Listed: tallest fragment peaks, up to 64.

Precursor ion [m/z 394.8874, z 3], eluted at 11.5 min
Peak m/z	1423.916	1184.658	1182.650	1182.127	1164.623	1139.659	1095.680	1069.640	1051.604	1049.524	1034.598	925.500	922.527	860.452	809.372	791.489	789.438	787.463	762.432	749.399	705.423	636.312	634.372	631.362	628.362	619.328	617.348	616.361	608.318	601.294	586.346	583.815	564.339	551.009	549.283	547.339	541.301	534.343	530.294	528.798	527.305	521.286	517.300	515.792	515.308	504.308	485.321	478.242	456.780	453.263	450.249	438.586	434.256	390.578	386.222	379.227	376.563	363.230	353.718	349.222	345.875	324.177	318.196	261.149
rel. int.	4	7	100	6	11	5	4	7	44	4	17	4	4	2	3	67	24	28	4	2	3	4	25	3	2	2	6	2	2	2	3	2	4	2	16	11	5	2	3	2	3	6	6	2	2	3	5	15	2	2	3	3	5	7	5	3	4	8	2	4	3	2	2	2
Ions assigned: 434.256: y3 +RKM; 547.339: y4 +L; 634.372: y5 +S; 762.432: y7 +GA; 925.500: y8 +Y; 541.301: y9^2 +R; 478.242: b4; 549.283: b5 +A; 636.312: b6 +S; 749.399: b7 +L; 517.300: b9^2 +RK; 616.361: y5-H2O; 617.348: y5-NH3; 450.249: a4; 521.286: a5; 608.318: a6; 1182.650: p; 485.321: int. SLRK
Peptide: TRYGASLRKM
Certainty: very strong
Modified residues: none | Theoretical neutral mass: 1181.6339 Da | Precursor mass error: +5.5 ppm | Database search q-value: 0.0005 | Species: Homo sapiens | Observed mass: 1181.640 Da | Residues the ladder does not order: R8-K9

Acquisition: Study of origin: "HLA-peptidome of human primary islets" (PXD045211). Sample origin: Homo sapiens. Sample conditions: material: pancreatic islets; clinical group: non-diabetic donor; treatment: none (untreated); extract: HLA class I-bound peptides (W6/32 immunoprecipitation). The peptides under study were measured in the absence of a protease digestion step. Tandem mass spectra were obtained on timsTOF SCP.